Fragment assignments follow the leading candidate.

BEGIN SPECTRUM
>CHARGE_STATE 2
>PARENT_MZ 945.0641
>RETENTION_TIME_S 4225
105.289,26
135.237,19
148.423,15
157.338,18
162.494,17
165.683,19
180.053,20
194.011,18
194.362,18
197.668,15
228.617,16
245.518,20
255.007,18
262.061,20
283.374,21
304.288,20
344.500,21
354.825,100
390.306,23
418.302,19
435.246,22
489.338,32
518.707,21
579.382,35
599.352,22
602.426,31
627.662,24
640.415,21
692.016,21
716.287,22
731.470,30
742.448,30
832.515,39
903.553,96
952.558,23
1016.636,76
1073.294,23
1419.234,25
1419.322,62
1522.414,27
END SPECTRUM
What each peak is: a1 at 390.306, b1 at 418.302, b2 at 489.338, y3 at 579.382, b3 at 602.426, b4 at 731.470, y4 at 742.448, b5 at 832.515, b6 at 903.553, b7 at 1016.636
First choice: [TMTpro]-LALETALMYGAK[TMTpro], probability 99%
Modified residues: a TMTpro tag on the N-terminus and a TMTpro tag on K12 | Elemental formula: C74[13C]14H147N15[15N]4O23S | Theoretical neutral mass: 1888.0989 Da | Mass error: +7.8 ppm | Taxon: Mus musculus | Measured neutral mass: 1888.114 Da | Order taken from the database: G10-K12

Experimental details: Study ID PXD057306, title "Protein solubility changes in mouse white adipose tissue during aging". Taxonomy: Mus musculus. Conditions of this sample: run type: fraction series; material: white adipose tissue; fraction: basic pH reverse phase fraction 12. Peptides were generated by digestion with trypsin. For these measurements the instrument was Q Exactive HF and fragmentation was done by HCD.